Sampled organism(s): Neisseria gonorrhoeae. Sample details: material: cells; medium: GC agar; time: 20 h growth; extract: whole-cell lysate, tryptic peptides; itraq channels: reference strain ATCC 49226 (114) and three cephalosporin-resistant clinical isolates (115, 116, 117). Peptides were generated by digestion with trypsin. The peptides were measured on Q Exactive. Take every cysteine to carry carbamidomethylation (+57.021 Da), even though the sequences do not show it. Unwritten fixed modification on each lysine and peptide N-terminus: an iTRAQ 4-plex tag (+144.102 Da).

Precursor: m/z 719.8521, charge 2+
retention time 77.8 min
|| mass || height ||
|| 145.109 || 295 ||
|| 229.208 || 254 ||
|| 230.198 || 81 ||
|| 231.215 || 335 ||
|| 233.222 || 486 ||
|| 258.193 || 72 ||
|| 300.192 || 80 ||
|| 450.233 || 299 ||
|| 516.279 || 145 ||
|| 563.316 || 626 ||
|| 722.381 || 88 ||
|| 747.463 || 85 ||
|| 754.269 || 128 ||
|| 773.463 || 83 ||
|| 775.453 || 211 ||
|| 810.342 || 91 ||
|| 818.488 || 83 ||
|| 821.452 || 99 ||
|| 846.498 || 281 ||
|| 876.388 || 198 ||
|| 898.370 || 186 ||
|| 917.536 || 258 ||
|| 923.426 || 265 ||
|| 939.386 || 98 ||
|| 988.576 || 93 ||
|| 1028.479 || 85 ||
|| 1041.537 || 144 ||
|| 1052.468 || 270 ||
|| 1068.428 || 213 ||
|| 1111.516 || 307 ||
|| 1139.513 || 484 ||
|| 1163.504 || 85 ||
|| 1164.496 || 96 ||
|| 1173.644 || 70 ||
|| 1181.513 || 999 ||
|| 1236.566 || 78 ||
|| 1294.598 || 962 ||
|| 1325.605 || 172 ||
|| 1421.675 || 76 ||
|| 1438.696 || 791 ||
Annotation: none made
Peptide call: no reliable match
Neutral mass: 1437.690 Da